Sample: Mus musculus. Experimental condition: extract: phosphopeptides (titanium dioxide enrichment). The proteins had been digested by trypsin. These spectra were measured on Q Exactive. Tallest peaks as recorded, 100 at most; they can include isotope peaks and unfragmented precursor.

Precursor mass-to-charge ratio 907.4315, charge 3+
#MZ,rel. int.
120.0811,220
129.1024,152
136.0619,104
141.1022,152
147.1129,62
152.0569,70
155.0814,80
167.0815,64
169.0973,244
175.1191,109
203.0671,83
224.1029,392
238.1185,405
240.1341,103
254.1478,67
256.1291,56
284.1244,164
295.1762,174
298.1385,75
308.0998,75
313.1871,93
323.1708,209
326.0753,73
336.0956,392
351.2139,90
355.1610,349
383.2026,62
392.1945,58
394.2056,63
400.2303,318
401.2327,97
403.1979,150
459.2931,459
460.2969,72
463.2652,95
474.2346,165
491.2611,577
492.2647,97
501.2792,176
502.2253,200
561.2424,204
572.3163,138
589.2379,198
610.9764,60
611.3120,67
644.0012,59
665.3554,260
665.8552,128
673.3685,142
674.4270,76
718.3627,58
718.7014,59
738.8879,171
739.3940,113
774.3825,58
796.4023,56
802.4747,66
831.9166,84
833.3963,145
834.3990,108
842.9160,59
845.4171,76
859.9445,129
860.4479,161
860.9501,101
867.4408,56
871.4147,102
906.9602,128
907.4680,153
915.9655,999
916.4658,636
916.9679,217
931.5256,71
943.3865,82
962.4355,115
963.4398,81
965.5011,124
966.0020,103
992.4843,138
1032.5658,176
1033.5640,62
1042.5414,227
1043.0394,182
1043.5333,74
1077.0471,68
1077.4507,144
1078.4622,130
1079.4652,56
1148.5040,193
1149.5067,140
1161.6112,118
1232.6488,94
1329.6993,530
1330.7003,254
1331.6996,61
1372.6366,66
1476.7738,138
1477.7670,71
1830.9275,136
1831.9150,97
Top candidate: DSVPAS[+79.9663]PGVPAADFPAETEQSKPSKK
Est. probability: 0.99
Lower-ranked matches: none close
Modifications: phosphorylation on S6
Chemical formula: C115H183N30O44P
Calculated mass: 2719.2742 Da
Precursor mass error: -0.6 ppm
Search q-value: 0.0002
Protein: DNA topoisomerase 2-alpha (Top2a, Q01320)
Residues: 1383-1408
Organism: Mus musculus
Measured neutral mass: 2719.273 Da
Order taken from the database: D1-S2, V3-S6, P7-G8, S21-K22, P23-K25
Marked peaks: 120.0811 [immonium F]; 129.1024 [y_1-18]; 147.1129 [y_1]; 203.0671 [b_2]; 240.1341 [int. PAA]; 254.1478 [int. PGV]; 284.1244 [b_3-18]; 295.1762 [int. SKP-18]; 298.1385 [int. PAE]; 313.1871 [int. SKP]; 336.0956 [int. PAS[+79.9663]]; 355.1610 [int. PAAD]; 459.2931 [y_4]; 460.2969 [y_4 isotope]; 589.2379 [int. PAS[+79.9663]PGV]; 665.3554 [y_12^2]; 665.8552 [y_12^2 isotope]; 674.4270 [y_6]; 738.8879 [y_13^2]; 739.3940 [y_13^2 isotope]; 796.4023 [y_14^2]; 802.4747 [y_7]; 831.9166 [y_15^2]; 867.4408 [y_16^2]; 915.9655 [y_17^2]; 916.4658 [y_17^2 isotope]; 916.9679 [y_17^2 2nd isotope]; 931.5256 [y_8]; 965.5011 [y_18^2]; 966.0020 [y_18^2 isotope]; 1032.5658 [y_9]; 1033.5640 [y_9 isotope]; 1042.5414 [y_20^2]; 1043.0394 [y_20^2 isotope]; 1043.5333 [y_20^2 2nd isotope]; 1077.0471 [y_21-98^2]; 1161.6112 [y_10]; 1232.6488 [y_11]; 1329.6993 [y_12]; 1330.7003 [y_12 isotope]; 1331.6996 [y_12 2nd isotope]; 1476.7738 [y_13]; 1477.7670 [y_13 isotope]; 1830.9275 [y_17]